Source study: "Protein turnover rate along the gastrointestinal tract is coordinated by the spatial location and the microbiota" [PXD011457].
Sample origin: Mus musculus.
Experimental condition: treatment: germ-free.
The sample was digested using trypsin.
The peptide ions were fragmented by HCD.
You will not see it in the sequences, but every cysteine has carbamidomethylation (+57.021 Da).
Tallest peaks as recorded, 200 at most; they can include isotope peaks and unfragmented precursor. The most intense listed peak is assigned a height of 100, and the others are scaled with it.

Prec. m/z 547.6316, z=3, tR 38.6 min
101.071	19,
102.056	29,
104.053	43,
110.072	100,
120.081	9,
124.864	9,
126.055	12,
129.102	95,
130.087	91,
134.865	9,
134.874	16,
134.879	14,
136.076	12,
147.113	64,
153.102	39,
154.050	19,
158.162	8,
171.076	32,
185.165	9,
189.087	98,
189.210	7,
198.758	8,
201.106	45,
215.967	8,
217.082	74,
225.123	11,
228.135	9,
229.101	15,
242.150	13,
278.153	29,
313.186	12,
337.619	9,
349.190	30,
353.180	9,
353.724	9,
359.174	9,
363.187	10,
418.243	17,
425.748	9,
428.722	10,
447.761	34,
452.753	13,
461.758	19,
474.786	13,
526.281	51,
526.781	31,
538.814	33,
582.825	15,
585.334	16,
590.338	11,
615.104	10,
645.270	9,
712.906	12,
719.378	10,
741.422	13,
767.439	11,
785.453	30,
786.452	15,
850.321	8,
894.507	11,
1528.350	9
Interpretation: SEVLRVTHELQAMK
ID confidence: 99%
Elemental formula: C70H121N21O22S
Intensity explained: 65%
Backbone bonds with an ion: 9 of 13
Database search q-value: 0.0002
Protein: 26S proteasome regulatory subunit 6A (Psmc3, O88685)
Protein positions: 60-73
Organism: Mus musculus
What each peak is: 110.072 is immonium H | 189.087 is a2 | 129.102 is y1-H2O | 130.087 is y1-NH3 | 217.082 is b2 | 147.113 is y1 | 526.281 is b9++ | 104.053 is immonium M | 526.781 is b9++ iso1 | 785.453 is b7 | 349.190 is y3 | 278.153 is y2 | 102.056 is immonium E | 101.071 is immonium Q | 461.758 is b8++ | 585.334 is b5 | 786.452 is b7 iso1 | 582.825 is b10++ | 242.150 is internal LQ | 452.753 is b8-H2O++ | 712.906 is y12++ | 313.186 is internal LQA | 767.439 is b7-H2O | 590.338 is y5 | 428.722 is y7++ | 719.378 is y6